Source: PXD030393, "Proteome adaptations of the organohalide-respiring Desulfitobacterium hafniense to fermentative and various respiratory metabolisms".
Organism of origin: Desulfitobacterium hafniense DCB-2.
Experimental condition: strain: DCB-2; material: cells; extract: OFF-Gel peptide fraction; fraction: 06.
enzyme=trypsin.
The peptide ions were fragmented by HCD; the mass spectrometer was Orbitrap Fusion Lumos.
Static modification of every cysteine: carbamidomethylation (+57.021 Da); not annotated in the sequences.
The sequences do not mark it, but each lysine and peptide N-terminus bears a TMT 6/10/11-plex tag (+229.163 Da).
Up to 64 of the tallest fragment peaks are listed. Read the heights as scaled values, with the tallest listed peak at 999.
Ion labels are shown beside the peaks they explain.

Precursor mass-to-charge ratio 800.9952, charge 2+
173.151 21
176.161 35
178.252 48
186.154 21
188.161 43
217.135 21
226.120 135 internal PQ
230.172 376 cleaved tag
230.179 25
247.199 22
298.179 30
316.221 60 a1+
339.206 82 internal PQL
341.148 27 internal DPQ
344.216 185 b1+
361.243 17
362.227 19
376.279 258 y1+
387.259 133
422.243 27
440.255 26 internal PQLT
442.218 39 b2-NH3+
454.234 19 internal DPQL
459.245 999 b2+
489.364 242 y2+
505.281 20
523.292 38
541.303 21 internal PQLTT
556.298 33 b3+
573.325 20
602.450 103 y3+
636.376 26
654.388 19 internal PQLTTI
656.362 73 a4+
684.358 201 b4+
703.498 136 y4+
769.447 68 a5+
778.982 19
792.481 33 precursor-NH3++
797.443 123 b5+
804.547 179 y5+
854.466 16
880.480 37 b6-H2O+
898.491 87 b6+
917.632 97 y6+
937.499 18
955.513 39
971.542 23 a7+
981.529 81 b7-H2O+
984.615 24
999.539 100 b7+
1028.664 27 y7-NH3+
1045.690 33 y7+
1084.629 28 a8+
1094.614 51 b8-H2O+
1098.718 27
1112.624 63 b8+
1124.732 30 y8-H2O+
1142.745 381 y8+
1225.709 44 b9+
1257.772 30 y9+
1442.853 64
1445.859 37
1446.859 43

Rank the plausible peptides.
NDPQLTTILK
How sure: 0.99

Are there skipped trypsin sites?
Missed cleavages: none.

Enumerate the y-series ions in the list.
y1, y2, y3, y4, y5, y6, y7, y8 and y9.

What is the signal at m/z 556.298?
That's b3+ at m/z 556.298, in other words the first 3 residues (NDP), charge 1+.